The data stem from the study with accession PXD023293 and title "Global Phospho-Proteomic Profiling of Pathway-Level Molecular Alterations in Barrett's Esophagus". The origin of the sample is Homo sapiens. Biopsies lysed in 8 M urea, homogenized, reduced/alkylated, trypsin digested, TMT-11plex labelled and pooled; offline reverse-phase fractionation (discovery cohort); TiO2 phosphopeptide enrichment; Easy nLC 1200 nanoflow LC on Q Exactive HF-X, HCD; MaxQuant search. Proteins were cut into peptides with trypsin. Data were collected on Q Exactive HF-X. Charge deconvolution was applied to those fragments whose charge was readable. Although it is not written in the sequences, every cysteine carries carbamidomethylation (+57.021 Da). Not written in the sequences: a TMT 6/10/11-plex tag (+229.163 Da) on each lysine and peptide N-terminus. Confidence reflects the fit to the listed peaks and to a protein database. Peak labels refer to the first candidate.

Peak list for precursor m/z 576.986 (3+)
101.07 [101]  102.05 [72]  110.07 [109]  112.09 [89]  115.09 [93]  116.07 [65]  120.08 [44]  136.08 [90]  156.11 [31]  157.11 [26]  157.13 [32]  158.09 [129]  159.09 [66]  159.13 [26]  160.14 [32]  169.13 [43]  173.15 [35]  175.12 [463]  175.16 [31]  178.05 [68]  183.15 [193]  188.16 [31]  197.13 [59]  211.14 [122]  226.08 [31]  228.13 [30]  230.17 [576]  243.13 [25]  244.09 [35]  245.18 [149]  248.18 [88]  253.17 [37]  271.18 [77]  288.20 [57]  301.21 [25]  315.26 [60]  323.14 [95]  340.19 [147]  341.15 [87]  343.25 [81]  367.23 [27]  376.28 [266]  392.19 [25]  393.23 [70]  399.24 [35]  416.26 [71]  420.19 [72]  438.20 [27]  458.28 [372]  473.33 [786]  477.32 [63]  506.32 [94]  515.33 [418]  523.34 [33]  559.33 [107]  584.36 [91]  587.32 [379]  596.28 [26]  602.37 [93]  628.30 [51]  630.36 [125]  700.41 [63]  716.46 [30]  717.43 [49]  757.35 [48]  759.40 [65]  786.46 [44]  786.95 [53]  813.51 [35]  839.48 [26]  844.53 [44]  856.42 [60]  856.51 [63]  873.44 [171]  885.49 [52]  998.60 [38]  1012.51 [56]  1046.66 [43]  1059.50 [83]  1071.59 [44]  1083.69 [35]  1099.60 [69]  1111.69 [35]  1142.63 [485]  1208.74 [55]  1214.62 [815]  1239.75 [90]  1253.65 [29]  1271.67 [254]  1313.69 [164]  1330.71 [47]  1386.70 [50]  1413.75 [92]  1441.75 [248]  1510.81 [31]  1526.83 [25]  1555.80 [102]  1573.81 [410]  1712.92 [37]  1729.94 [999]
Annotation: immonium Q (101.07) | immonium E (102.05) | immonium R-NH3 (112.09) | y_1-H2O (157.11) | y_1-NH3 (158.09) | y_1 (175.12) | internal-NE-H2O (226.08) | internal-VQ (228.13) | intact tag (230.17) | internal-EL (243.13) | internal-NE (244.09) | y_2-NH3 (271.18) | y_2 (288.20) | a_1 (315.26) | b_1 (343.25) | y_3-NH3 (399.24) | y_3 (416.26) | b_2 (458.28) | y_4 (515.33) | a_3 (559.33) | b_3 (587.32) | y_5 (630.36) | b_4 (700.41) | y_6 (759.40) | b_5-NH3 (839.48) | y_7-NH3 (856.42) | b_5 (856.51) | y_7 (873.44) | y_8-NH3 (1012.51) | a_7 (1071.59) | b_7 (1099.60) | y_9 (1142.63) | b_8 (1214.62) | y_10-H2O (1253.65) | y_10 (1271.67) | b_9 (1313.69) | y_11 (1386.70) | a_10 (1413.75) | b_10 (1441.75)
Leading candidate: IDELRNEDVQLR
Confidence in the match: very strong, 99%
Modified residues: only the fixed ones | Molecular formula: C70[13C]4H126N21[15N]O25 | Explained intensity: 51% | Bond coverage: 11 of 11 | Neutral mass: 1727.936 Da